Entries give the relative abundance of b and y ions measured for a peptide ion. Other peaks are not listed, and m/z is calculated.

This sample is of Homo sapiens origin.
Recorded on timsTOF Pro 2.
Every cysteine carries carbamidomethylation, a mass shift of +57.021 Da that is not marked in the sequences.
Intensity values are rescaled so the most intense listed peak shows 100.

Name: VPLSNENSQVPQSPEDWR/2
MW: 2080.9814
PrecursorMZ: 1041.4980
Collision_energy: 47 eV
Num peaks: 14
361.1983 87 y2
397.2445 75 b4
511.2875 100 b5
702.3206 74 y5
754.3730 27 b7
789.3526 74 y6
969.4636 41 b9
1014.4639 95 y8
1068.5320 55 b10
1241.5909 62 y10
1293.6433 68 b12
1328.6229 44 y11
1380.6754 7 b13
1606.7708 74 b15

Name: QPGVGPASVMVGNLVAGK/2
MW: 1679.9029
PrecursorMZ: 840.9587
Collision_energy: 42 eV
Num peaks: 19
275.1714 66 y3
374.2398 35 y4
382.2085 68 b4
439.2299 42 b5
487.3239 36 y5
601.3668 46 y6
658.3882 100 y7
757.4567 63 y8
888.4971 32 y9
987.5656 40 y10
1023.5292 13 b11
1074.5975 45 y11
1080.5507 53 b12
1145.6348 32 y12
1194.5936 50 b13
1242.6875 23 y13
1299.7090 49 y14
1307.6776 60 b14
1477.7832 58 b16

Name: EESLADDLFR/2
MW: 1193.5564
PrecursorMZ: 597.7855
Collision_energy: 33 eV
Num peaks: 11
259.0925 55 b2
322.1874 36 y2
346.1245 57 b3
435.2714 42 y3
530.2457 22 b5
550.2984 25 y4
665.3253 100 y5
736.3624 62 y6
849.4465 48 y7
936.4785 60 y8
1065.5211 41 y9